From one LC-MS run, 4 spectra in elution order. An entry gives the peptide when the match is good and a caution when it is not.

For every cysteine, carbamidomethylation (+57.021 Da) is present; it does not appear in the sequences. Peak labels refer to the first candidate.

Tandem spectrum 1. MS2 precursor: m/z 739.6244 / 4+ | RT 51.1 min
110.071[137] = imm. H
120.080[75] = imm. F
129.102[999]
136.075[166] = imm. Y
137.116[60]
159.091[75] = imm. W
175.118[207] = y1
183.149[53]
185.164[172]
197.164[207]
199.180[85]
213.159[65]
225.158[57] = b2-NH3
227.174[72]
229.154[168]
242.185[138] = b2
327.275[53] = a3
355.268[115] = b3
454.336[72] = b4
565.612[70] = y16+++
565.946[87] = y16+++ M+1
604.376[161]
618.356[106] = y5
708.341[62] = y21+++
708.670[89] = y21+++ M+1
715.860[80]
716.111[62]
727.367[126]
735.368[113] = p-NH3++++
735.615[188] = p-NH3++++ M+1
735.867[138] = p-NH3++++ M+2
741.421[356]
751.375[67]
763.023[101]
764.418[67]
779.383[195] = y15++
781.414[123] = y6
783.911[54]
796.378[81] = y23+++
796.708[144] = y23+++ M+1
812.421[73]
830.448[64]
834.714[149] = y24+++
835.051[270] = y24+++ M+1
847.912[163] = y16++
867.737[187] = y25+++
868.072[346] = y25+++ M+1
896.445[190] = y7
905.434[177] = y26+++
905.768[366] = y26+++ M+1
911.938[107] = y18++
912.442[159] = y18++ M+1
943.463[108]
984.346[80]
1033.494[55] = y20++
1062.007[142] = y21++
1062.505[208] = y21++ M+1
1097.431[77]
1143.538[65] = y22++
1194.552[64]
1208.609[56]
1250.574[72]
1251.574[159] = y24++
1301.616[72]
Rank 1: KIIVDTYGGWGAHGGGAFSGKDYTKVDR
Confidence in the match: 99%

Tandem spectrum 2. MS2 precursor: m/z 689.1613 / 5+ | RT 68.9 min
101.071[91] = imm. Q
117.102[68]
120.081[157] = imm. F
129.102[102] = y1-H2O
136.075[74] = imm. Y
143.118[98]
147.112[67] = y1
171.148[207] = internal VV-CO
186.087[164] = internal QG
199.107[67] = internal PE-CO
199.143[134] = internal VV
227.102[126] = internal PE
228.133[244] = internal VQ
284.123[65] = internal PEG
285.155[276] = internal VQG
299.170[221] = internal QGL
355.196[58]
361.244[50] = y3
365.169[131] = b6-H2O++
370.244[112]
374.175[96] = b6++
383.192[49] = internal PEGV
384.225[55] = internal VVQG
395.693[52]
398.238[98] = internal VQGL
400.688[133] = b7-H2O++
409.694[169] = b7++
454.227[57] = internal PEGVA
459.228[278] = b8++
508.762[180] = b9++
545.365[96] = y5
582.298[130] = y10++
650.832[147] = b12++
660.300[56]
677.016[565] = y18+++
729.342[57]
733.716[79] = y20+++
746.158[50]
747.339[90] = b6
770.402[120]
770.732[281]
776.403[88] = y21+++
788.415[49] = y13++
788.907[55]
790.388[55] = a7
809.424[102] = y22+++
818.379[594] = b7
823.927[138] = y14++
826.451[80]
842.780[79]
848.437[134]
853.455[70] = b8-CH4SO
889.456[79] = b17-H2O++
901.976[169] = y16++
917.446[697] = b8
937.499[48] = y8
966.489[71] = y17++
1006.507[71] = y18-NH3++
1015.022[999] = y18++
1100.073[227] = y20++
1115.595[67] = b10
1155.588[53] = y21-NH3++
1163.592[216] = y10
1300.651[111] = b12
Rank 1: M[Oxidation]LRDQSAVVVQGLPEGVAFKHPENYDLATLK
Confidence in the match: 90%

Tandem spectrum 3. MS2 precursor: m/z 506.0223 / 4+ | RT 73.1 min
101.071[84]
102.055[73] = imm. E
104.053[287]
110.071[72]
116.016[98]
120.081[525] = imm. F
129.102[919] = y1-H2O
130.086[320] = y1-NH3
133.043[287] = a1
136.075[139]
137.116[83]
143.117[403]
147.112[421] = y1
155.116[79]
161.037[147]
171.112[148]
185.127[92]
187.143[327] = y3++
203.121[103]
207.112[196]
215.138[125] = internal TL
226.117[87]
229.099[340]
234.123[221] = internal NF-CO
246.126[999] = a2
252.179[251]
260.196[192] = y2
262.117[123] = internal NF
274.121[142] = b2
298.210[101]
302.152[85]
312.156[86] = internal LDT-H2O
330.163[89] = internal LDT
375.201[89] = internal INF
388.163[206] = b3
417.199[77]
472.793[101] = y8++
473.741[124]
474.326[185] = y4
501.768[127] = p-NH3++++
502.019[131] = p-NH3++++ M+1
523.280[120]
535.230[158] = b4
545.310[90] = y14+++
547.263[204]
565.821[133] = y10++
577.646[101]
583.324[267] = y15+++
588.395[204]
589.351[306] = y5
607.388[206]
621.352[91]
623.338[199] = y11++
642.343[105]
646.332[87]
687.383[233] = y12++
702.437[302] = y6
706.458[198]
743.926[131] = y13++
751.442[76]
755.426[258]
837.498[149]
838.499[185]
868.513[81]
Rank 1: CINFLKDGENKLDTLIK
Confidence in the match: 99%

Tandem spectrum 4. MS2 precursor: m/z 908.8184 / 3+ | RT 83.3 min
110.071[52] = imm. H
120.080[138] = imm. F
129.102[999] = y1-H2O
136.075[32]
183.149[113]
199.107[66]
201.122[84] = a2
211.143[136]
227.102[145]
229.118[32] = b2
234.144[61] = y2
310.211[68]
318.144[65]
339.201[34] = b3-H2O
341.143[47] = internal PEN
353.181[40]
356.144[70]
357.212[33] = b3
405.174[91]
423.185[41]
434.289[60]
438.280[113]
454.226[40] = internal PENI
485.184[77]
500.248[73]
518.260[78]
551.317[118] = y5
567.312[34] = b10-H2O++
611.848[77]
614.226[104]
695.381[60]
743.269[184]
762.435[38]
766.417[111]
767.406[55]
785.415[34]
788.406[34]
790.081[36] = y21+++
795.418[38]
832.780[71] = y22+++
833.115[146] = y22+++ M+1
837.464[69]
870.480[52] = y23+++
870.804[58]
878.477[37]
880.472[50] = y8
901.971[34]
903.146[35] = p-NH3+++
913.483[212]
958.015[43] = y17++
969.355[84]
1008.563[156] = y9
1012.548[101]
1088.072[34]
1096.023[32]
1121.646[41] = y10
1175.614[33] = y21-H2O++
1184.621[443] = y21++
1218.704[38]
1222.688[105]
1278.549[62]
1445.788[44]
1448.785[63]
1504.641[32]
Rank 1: DLKPENILLDEEGHIKLTDFGLSK
Confidence in the match: 70%
Other candidates: DLKPENILLDEEGHIKITDFGLSK, probability 15%
Leucine and isoleucine cannot be told apart here.

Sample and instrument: The sample derives from Homo sapiens. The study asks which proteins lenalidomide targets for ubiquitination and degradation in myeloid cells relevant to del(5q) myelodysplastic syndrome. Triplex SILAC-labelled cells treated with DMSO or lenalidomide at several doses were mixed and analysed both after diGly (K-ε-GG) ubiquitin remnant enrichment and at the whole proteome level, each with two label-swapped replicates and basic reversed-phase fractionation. Proteins were proteolysed with trypsin. The method of fragmentation was HCD.